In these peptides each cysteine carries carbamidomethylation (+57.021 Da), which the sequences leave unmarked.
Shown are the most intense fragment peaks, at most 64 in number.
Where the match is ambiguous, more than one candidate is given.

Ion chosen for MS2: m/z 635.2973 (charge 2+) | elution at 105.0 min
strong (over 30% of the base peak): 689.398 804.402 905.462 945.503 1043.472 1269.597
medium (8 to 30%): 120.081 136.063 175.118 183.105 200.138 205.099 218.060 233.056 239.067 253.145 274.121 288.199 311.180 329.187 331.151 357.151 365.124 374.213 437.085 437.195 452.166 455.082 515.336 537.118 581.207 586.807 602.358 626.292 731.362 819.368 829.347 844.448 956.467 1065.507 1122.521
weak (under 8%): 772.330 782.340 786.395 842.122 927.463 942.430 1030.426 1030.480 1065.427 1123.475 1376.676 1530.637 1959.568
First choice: FGCTDSSQVLR
ID confidence: firm
Mods: only the fixed ones | Cleavages seen: 8 of 10 | Precursor neutral mass: 1268.580 Da | Termini: one end was not made by the enzyme
Marked peaks: 175.118 y1, 288.199 y2, 515.336 y4, 602.358 y5, 689.398 y6, 905.462 y8, 1065.507 y9, 1122.521 y10, 205.099 b2, 365.124 b3, 581.207 b5, 786.395 y7-H2O, 626.292 precursor-H2O(2+), 1269.597 precursor, 120.081 imm F

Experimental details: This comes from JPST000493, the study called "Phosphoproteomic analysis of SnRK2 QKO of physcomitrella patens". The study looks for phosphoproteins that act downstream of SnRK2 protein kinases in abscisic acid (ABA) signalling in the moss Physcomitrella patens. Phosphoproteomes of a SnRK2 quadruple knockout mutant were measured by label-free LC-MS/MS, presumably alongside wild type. The sample: organism: Physcomitrella patens. Protein digestion was performed with trypsin. The spectra were recorded on TripleTOF 5600.